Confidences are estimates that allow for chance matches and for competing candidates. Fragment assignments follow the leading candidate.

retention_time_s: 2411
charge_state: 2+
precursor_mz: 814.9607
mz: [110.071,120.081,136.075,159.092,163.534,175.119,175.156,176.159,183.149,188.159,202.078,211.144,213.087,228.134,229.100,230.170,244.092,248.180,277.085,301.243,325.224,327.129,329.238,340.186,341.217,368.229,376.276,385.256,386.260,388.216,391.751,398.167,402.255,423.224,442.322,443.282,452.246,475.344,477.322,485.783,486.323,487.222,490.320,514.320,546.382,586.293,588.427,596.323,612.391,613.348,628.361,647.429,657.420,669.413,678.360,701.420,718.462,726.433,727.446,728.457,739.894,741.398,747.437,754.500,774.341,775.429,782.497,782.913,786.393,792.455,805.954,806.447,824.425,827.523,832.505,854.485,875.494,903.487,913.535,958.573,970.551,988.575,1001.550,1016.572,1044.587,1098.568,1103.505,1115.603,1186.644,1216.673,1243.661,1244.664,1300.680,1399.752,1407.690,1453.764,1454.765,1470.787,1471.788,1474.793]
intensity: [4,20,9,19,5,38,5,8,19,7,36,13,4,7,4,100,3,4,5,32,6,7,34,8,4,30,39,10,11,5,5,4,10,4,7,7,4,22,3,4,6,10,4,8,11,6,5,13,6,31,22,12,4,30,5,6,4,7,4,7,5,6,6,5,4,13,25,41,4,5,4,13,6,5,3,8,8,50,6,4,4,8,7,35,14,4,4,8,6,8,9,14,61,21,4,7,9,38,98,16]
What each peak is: 175.119 (y1+ +R) | 385.256 (y3+ +PI) | 613.348 (y5+ +PM) | 726.433 (y6+ +I) | 854.485 (y7+ +Q) | 1001.550 (y8+ +F) | 1115.603 (y9+ +N) | 1186.644 (y10+ +A) | 1243.661 (y11+ +G) | 1300.680 (y12+ +G) | 329.238 (b1+ +[TMT6plex]-V) | 386.260 (b2+ +G) | 443.282 (b3+ +G) | 514.320 (b4+ +A) | 628.361 (b5+ +N) | 775.429 (b6+ +F) | 903.487 (b7+ +Q) | 1016.572 (b8+ +I) | 1244.664 (b10+ +PM) | 368.229 (y3-NH3+) | 596.323 (y5-NH3+) | 1098.568 (y9-NH3+) | 301.243 (a1+) | 486.323 (a4+) | 747.437 (a6+) | 875.494 (a7+) | 988.575 (a8+) | 1216.673 (a10+) | 805.954 (precursor-H2O++) | 806.447 (precursor-NH3++) | 120.081 (imm. F) | 230.170 (intact tag)
Leading candidate: [TMT6plex]-VGGANFQIPMPIR 0.99
Monoisotopic mass: 1627.9071 Da
Precursor error: -0.2 ppm
Intensity explained: 46%
Bonds covered: 10 of 12
Neutral mass: 1627.907 Da

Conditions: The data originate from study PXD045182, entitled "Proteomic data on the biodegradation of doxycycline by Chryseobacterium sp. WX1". The sample material stems from Chryseobacterium sp. P567. Sample details: strain: WX1; material: cells; time: 24 h; medium: doxycycline degradation medium. The protease here was trypsin. The mass spectrometer used was Orbitrap Exploris 480, with HCD as the fragmentation method.